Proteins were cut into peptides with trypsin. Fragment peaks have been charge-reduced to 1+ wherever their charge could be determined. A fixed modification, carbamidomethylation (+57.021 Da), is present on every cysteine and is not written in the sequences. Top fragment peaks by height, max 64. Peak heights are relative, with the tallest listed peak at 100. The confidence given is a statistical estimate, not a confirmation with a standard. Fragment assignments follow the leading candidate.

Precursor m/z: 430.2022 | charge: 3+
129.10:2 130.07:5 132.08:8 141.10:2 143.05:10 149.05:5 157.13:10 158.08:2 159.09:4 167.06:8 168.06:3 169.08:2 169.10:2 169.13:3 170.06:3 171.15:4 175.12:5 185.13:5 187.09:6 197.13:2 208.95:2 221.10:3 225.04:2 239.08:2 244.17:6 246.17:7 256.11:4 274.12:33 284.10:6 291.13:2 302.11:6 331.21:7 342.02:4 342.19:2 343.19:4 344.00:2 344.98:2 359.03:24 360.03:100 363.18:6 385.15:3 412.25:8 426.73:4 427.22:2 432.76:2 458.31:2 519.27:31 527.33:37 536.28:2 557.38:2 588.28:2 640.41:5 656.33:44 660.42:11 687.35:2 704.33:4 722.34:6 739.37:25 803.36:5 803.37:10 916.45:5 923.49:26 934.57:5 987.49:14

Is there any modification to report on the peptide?
Yes. Modification(s): oxidation on M5.

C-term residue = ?
Arginine [R].

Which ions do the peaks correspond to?
175.12 (y1); 363.18 (y3); 519.27 (y5); 656.33 (y6); 803.37 (y7); 916.45 (y8); 987.49 (y9); 302.11 (b2); 739.37 (y7-CH4SO); 923.49 (y9-CH4SO); 284.10 (b2-H2O); 274.12 (a2); 159.09 (imm(W))

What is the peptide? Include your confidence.
1) DWALM(ox)HGVGMR (very strong)